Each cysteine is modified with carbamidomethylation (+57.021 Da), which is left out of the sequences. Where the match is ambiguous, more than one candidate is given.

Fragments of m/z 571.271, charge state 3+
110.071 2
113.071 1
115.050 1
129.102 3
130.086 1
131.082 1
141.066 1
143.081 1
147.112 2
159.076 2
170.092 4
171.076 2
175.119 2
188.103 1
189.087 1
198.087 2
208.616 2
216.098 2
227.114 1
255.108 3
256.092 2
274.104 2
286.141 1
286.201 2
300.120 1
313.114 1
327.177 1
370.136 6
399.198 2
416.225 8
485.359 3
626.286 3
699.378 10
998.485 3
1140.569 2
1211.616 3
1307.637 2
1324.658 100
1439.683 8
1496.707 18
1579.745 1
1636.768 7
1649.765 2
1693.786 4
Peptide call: GGTGDP(ox)GRP(ox)GEP(ox)GLP(ox)GAR (medium)
Fragment annotation: {"b2": 115.050, "internal GT-28": 131.082, "internal GT-18": 141.066, "internal P(ox)G-28": 143.081, "internal GT": 159.076, "internal P(ox)G": 171.076, "y1": 175.119, "a3": 188.103, "b3-18": 198.087, "y4^2+": 208.616, "b3": 216.098, "b4-18": 255.108, "internal TGD-18": 256.092, "internal TGD": 274.104, "internal P(ox)GE": 300.120, "internal P(ox)GR": 327.177, "b5-18": 370.136, "y4-17": 399.198, "y4": 416.225, "internal P(ox)GRP(ox)GE": 626.286, "y7": 699.378, "y10": 998.485, "y12": 1211.616, "y13-17": 1307.637, "y13": 1324.658, "y14": 1439.683, "y15": 1496.707, "y16-18": 1579.745, "y17-18": 1636.768}

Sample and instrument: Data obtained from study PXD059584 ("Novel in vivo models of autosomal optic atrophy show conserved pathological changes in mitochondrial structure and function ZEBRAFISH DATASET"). Sample origin: Danio rerio. Conditions of this sample: material: larval heads. Proteins were proteolysed with trypsin. Acquisition instrument: Q Exactive. Fragment peaks have been charge-reduced to 1+ wherever their charge could be determined.